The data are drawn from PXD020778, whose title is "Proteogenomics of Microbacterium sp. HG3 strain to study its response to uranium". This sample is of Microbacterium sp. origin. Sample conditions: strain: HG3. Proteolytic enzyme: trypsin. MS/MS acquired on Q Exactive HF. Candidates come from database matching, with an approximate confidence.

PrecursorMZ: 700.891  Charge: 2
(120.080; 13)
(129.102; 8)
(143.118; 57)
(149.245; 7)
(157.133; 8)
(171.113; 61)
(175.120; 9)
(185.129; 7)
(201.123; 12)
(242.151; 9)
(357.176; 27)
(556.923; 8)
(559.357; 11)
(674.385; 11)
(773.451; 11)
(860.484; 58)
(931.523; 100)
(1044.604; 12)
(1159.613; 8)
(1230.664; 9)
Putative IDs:
  GLADIASVDLTGLR [99%]
Elemental formula: C60H105N17O21 | Calculated mass: 1399.7671 Da | Explained intensity: 87%
Interpreted peaks: a2+ 143.118, internal LA-CO 157.133, b2+ 171.113, y1+ 175.120, internal LA 185.129, b3+ 242.151, b4+ 357.176, y5+ 559.357, y6+ 674.385, y7+ 773.451, y8+ 860.484, y9+ 931.523, y10+ 1044.604, y12+ 1230.664